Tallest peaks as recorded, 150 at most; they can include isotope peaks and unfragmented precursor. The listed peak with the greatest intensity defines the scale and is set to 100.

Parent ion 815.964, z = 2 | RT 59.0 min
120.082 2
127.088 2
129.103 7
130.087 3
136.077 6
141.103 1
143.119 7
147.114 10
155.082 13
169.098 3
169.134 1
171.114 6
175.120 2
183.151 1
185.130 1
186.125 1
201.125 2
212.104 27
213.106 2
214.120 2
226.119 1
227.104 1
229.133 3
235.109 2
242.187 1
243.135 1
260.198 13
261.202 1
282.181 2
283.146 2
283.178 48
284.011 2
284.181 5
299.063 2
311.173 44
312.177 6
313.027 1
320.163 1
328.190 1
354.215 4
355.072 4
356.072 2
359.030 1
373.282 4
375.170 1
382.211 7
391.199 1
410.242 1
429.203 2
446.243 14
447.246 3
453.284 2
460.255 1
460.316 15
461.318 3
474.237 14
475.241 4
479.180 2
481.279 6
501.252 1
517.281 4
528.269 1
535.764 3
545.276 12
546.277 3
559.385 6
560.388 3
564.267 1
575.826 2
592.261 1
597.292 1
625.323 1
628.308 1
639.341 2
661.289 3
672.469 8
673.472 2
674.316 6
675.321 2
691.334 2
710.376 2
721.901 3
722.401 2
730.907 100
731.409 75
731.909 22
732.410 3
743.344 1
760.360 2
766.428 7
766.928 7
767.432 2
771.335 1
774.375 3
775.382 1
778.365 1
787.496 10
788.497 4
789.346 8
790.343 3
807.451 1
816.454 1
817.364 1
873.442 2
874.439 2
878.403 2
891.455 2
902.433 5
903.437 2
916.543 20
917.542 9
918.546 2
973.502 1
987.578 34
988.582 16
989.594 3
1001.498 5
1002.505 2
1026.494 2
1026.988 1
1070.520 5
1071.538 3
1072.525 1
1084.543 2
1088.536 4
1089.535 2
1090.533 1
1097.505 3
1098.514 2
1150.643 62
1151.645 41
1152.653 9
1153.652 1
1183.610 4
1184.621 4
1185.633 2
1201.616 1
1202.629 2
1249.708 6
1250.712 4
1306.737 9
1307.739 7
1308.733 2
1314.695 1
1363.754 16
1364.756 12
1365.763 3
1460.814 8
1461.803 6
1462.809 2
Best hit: VAPGGVYAEDIVSIIK
Confidence: almost certain, 99%
Not ruled out: none found
PTMs: none; Elemental formula: C75H123N17O23; Monoisotopic mass: 1629.8978 Da; Cleavages seen: 15 of 15; From protein: Interleukin-18 receptor accessory protein (IL18RAP, O95256); Measured neutral mass: 1629.913 Da
Peak identities:
127.09  internal PG-CO
129.10  y(1)-H2O
130.09  y(1)-NH3
136.08  Y immonium
141.10  internal AP-CO
143.12  a(2)
147.11  y(1)
155.08  internal PG
169.10  internal AP
171.11  b(2)
201.13  internal SI
212.10  internal PGG
213.11  internal PGG M+1
214.12  internal GGV
226.12  internal APG
235.11  internal YA
242.19  y(2)-H2O
260.20  y(2)
261.20  y(2) M+1
311.17  internal PGGV
312.18  internal PGGV M+1
320.16  internal GVY
328.19  internal DIV
354.22  a(5)
373.28  y(3)
382.21  b(5)
391.20  internal GVYA
429.20  internal AEDI
453.28  a(6)
460.32  y(4)
461.32  y(4) M+1
474.24  internal PGGVY
475.24  internal PGGVY M+1
479.18  internal YAED
481.28  b(6)
545.28  internal PGGVYA
546.28  internal PGGVYA M+1
559.39  y(5)
560.39  y(5) M+1
575.83  y(10)++
672.47  y(6)
673.47  y(6) M+1
721.90  y(14)-H2O++
722.40  y(14)-H2O++ M+1
730.91  y(14)++
731.41  y(14)++ M+1
731.91  y(14)++ M+2
732.41  y(14)++ M+3
766.43  y(15)++
766.93  y(15)++ M+1
767.43  y(15)++ M+2
787.50  y(7)
788.50  y(7) M+1
807.45  prec-NH3++
916.54  y(8)
917.54  y(8) M+1
918.55  y(8) M+2
987.58  y(9)
988.58  y(9) M+1
989.59  y(9) M+2
1150.64  y(10)
1151.65  y(10) M+1
1152.65  y(10) M+2
1153.65  y(10) M+3
1249.71  y(11)
1250.71  y(11) M+1
1306.74  y(12)
1307.74  y(12) M+1
1308.73  y(12) M+2
1363.75  y(13)
1364.76  y(13) M+1
1365.76  y(13) M+2
1460.81  y(14)

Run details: Taxon: Homo sapiens. Fragmentation: HCD.